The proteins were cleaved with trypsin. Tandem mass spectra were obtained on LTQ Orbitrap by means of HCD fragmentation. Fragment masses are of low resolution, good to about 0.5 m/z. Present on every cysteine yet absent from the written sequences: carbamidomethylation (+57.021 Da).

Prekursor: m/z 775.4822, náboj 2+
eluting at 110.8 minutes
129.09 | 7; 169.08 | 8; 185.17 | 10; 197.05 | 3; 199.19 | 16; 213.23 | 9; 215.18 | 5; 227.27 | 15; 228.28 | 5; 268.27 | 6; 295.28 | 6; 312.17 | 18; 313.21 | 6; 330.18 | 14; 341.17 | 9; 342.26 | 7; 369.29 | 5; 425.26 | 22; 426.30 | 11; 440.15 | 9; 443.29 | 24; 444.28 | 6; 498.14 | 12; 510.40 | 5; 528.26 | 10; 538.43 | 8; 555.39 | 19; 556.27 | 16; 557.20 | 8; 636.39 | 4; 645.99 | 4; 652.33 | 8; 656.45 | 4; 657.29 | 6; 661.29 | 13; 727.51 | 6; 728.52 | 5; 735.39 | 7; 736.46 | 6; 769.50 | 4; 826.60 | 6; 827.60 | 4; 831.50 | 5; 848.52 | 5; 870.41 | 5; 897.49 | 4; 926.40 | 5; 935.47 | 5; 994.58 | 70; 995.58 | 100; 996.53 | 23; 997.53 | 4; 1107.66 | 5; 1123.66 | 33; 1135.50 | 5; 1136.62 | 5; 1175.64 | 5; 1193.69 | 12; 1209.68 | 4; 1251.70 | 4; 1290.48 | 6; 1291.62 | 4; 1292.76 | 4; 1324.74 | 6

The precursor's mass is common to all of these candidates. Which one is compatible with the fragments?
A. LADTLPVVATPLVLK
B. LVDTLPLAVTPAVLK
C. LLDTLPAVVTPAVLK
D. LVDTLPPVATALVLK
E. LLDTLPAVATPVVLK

E, i.e. LLDTLPAVATPVVLK. b and y ion matches: 2 for A, 3 for B, 11 for C, 3 for D and 14 for E.

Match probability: 99%
Fragment annotation: 555.39 is y5, 656.45 is y6, 727.51 is y7, 826.60 is y8, 897.49 is y9, 994.58 is y10, 498.14 is y10 2+, 1107.66 is y11, 227.27 is b2, 443.29 is b4, 995.58 is b10, 129.09 is y1-H2O, 341.17 is y3-H2O, 425.26 is b4-H2O, 636.39 is b6-NH3, 199.19 is a2, 528.26 is a5, 538.43 is y5-NH3 or b5-H2O, 444.28 is b4 isotope, 827.60 is y8 isotope, 996.53 is b10 isotope